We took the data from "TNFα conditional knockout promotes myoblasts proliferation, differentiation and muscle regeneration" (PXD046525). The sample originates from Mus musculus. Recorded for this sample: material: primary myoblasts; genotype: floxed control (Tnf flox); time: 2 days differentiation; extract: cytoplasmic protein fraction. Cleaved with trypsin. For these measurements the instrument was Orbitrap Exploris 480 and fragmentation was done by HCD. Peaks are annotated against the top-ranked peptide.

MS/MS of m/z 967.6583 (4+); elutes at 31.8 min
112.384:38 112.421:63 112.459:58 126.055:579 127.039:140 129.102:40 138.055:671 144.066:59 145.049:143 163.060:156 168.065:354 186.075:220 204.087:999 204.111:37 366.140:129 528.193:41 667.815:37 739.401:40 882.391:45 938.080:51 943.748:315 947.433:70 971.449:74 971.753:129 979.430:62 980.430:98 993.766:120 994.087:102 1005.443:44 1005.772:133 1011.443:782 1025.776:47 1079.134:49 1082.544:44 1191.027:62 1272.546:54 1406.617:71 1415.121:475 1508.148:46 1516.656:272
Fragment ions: -
Ranking: no reliable match